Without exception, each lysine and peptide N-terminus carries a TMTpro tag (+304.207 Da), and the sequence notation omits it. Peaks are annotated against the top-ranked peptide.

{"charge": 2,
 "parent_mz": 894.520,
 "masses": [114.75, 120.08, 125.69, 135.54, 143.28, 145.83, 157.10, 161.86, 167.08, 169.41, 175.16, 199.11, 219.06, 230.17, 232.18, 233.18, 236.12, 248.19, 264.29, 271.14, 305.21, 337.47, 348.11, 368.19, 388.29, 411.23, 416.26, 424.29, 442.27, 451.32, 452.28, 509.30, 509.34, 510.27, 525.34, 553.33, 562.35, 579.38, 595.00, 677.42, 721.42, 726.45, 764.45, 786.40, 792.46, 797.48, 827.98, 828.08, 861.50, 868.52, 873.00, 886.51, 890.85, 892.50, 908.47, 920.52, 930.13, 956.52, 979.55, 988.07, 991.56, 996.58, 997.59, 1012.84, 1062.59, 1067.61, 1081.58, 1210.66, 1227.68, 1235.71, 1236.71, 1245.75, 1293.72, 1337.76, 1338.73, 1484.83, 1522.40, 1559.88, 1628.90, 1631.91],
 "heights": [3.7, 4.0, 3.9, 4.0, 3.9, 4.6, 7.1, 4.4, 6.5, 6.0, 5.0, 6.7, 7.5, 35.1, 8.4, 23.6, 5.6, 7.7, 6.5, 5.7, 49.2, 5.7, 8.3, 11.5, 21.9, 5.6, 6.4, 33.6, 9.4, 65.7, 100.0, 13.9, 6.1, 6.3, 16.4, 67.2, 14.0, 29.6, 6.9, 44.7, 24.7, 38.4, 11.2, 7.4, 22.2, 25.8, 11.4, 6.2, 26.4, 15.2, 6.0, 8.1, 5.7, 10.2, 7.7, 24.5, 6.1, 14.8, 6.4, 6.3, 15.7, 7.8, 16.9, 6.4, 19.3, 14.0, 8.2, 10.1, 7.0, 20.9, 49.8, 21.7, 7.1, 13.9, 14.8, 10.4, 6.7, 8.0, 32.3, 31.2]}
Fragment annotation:
mz,ion
451.32,y(1) +K
579.38,y(2) +Q
726.45,y(3) +F
797.48,y(4) +A
868.52,y(5) +A
996.58,y(6) +Q
1067.61,y(7) +A
1235.71,y(9) +PA
452.28,b(1) +F
553.33,b(2) +T
721.42,b(4) +PA
792.46,b(5) +A
920.52,b(6) +Q
991.56,b(7) +A
1062.59,b(8) +A
562.35,y(2)-NH3
979.55,y(6)-NH3
424.29,a(1)
525.34,a(2)
199.11,internal TP
271.14,internal AAQ
368.19,internal PAAQ
510.27,internal PAAQAA
120.08,F immonium
305.21,whole tag
Peptide call: FTPAAQAAFQK
Confidence: high
Mods: only the fixed ones
Formula: C71[13C]14H132N16[15N]4O21
Monoisotopic mass: 1787.0227 Da
Stretches of unproven order: P3-A4

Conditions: The sample analysed here came from Mus musculus. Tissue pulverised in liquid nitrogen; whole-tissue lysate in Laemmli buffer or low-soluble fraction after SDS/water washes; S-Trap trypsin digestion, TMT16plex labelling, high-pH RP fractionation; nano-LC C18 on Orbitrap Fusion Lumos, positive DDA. Conditions of this sample: strain: C57BL/6J; genotype: wild type; mixed in run: ages 6, 15, 24 and 30 months. The enzyme used for digestion was trypsin. Note that the instrument was Orbitrap Fusion Lumos.